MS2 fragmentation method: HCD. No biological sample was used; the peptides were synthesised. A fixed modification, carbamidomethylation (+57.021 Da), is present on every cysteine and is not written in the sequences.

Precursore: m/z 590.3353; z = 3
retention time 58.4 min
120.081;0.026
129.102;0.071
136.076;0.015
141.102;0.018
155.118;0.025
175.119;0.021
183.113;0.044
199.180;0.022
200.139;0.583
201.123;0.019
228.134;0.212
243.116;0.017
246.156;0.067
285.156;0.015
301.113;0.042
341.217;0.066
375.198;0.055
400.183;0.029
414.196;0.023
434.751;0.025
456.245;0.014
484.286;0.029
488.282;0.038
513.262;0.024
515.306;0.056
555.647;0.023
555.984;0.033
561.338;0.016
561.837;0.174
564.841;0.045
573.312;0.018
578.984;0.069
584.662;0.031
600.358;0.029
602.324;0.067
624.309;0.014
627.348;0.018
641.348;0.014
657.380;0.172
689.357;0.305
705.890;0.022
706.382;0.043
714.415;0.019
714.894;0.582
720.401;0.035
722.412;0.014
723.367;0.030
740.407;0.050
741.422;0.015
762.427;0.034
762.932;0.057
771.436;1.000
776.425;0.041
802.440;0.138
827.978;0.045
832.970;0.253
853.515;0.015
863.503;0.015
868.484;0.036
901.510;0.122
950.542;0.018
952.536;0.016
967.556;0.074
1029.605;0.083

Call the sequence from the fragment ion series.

Precursor m/z = 590.3353, charge = 3+, neutral mass = 1767.984 Da.

y ions, from the C-terminus, starting at water plus a proton (19.018):
y1 175.119: +156.101 = R
y2 246.156: +71.037 = A
y3 375.198: +129.042 = E
y4 488.282: +113.084 = L/I
y5 602.324: +114.042 = N
y6 689.357: +87.033 = S
y7 802.440: +113.083 = L/I
y8 901.510: +99.070 = V
y9 1029.605: +128.095 = K
From the end of the y ladder to the whole peptide (MH+): 739.39 = a gap, not read here

b series, N-terminal residue first, counted from a proton (1.007):
b2 228.134: +227.127 = maybe A + R, or L/I + N, or Q + V; order not shown
b3 341.217: +113.083 = L/I
b4 456.245: +115.028 = D
b 868.484: +412.239 = a gap, not read here
b 967.556: +99.072 = V

From b 456.245, y 1029.605 and the neutral mass: 284.15 = maybe Q + R; order not shown

These steps get as far as <gap 227.127>LD<gap 284.15>KVLSNLEAR, leaving the gaps open. Read L as L or I.

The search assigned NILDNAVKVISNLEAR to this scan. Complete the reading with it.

The gap of 227.127 is NI, calculated 227.127.
The gap of 284.15 is NAV, calculated 284.148.
Calculated mass 1767.984 Da; observed 1767.984 Da.

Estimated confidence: 99%
Interpreted peaks: y1+ = 175.119; int. IS-H2O = 183.113; a2+ = 200.139; int. IS = 201.123; b2+ = 228.134; y2+ = 246.156; int. NAV = 285.156; int. DNA = 301.113; b3+ = 341.217; y3+ = 375.198; int. DNAV = 400.183; int. LDNA = 414.196; b8++ = 434.751; b4+ = 456.245; b9++ = 484.286; y4+ = 488.282; y9++ = 515.306; y10++ = 564.841; precursor-NH3+++ = 584.662; y11++ = 600.358; y5+ = 602.324; y12++ = 657.380; y6+ = 689.357; y13-H2O++ = 705.890; y13-NH3++ = 706.382; y13++ = 714.894; b7-NH3+ = 723.367; b14++ = 762.427; b14++ M+1 = 762.932; y14++ = 771.436; y7+ = 802.440; y15++ = 827.978; b8+ = 868.484; y8+ = 901.510; b9+ = 967.556; y9+ = 1029.605